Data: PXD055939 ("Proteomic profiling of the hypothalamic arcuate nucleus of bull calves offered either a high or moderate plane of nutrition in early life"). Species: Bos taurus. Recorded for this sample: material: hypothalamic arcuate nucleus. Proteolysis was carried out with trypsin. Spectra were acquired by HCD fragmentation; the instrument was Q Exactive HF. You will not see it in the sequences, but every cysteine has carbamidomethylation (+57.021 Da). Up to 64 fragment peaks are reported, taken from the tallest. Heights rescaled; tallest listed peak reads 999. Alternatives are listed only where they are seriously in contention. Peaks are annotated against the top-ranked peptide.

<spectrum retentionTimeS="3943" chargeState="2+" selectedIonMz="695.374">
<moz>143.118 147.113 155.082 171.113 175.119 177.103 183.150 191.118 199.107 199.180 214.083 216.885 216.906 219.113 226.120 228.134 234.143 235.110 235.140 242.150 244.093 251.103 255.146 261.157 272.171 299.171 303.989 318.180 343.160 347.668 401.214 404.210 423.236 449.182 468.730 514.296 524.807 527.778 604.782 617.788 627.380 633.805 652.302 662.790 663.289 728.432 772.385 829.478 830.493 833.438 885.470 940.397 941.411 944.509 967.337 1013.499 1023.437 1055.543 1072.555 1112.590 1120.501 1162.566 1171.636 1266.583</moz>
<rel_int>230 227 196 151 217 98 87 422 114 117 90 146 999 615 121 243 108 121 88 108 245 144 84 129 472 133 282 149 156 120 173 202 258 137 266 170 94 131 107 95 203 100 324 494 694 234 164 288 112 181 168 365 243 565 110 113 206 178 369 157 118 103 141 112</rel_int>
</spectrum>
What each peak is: 175.119 = y1; 272.171 = y2; 401.214 = y3; 514.296 = y4; 627.380 = y5; 728.432 = y6; 829.478 = y7; 944.509 = y8; 1072.555 = y9; 1171.636 = y10; 219.113 = b2; 318.180 = b3; 255.146 = y2-NH3; 1055.543 = y9-NH3; 527.778 = y9-H2O(2+); 191.118 = a2; 343.160 = int(VQD)
Hits:
1. AFVQDTTLIEPR | confident
Mods: none
Elemental formula: C62H100N16O20
Share of listed intensity explained: 33%
Source protein: Cap-specific mRNA (nucleoside-2'-O-)-methyltransferase 1 (CMTR1, A2VE39)
Measured neutral mass: 1388.733 Da
Order taken from the database: A1-F2